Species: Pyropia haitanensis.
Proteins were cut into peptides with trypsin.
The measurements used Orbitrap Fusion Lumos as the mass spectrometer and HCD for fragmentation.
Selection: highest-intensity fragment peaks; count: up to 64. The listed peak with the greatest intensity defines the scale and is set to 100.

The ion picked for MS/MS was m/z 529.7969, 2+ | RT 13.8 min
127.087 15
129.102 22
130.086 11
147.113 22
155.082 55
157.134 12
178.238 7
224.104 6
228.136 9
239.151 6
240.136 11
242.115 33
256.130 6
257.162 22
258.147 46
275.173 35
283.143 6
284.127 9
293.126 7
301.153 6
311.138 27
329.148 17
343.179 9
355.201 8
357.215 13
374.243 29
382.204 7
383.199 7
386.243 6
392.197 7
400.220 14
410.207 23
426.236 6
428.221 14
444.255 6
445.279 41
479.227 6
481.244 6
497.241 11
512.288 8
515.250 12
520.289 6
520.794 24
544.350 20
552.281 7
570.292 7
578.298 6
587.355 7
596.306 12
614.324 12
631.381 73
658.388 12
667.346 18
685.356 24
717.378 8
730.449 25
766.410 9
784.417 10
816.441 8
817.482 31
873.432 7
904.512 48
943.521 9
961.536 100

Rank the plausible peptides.
PGSSVSVAVQK, probability 0.99

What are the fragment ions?
127.087 is a2, 129.102 is y1-H2O, 130.086 is y1-NH3, 147.113 is y1, 155.082 is b2, 224.104 is b3-H2O, 228.136 is internal VQ, 242.115 is b3, 257.162 is y2-H2O, 258.147 is y2-NH3, 275.173 is y2, 301.153 is a4, 311.138 is b4-H2O, 329.148 is b4, 357.215 is y3-NH3, 374.243 is y3, 400.220 is a5, 410.207 is b5-H2O, 428.221 is b5, 445.279 is y4, 497.241 is b6-H2O, 515.250 is b6, 520.794 is prec-H2O²⁺, 544.350 is y5, 596.306 is b7-H2O, 614.324 is b7, 631.381 is y6, 667.346 is b8-H2O, 685.356 is b8, 730.449 is y7, 766.410 is b9-H2O, 784.417 is b9, 817.482 is y8, 904.512 is y9, 943.521 is y10-H2O, 961.536 is y10

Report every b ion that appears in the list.
b2, b3, b4, b5, b6, b7, b8 and b9.